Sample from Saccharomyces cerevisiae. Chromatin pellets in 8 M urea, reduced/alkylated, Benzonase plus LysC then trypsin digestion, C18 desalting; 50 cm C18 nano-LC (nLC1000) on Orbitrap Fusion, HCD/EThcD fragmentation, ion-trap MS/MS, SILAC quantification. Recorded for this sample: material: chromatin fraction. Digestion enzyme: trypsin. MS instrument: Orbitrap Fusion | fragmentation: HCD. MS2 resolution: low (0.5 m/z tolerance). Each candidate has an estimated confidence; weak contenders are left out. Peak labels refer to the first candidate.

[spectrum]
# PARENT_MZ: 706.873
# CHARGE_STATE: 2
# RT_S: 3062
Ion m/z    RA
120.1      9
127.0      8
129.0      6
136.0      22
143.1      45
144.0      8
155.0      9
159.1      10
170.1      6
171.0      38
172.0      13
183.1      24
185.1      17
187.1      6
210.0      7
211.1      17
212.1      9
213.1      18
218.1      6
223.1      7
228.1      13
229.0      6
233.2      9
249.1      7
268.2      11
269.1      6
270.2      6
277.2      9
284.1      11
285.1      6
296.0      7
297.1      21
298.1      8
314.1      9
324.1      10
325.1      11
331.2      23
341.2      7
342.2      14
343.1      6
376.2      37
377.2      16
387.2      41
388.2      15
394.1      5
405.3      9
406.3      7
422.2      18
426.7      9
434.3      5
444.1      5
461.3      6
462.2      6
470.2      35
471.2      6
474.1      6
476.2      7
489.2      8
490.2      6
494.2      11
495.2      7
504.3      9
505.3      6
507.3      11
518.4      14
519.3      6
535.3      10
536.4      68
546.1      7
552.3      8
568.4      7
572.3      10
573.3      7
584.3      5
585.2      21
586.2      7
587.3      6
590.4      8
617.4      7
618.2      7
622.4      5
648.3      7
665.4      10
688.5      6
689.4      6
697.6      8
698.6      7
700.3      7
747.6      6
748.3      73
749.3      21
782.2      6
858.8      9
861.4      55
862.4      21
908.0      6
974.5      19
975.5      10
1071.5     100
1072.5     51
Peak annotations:
- y9, 1071.5
- y6, 748.3
- y9++, 536.4
- y7, 861.4
- y9 isotope, 1072.5
- a2, 143.1
- b2, 171.0
- y4, 470.2
- imm. Y, 136.0
- y7 isotope, 862.4
- y6 isotope, 749.3
- y2-NH3, 297.1
- y5, 585.2
- y8, 974.5
- b5-NH3, 422.2
- y1, 185.1
- b4, 342.2
- b3, 228.1
- b4-NH3, 325.1
- b4-H2O, 324.1
- y8 isotope, 975.5
- b6-NH3, 535.3
- b7, 665.4
- y2, 314.1
- b6, 552.3
- b7-NH3, 648.3
- y2-H2O, 296.0
- y5 isotope, 586.2
- y4 isotope, 471.2
Matches:
  GLGNPLLYDGVER[Label:13C(6)15N(4)] | 99%
Mods: a heavy SILAC label on R13
Formula: C56[13C]6H99N13[15N]4O20
Matched intensity: 53%
Bonds covered: 10 of 12
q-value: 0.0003
Organism: Saccharomyces cerevisiae
Neutral mass: 1411.731 Da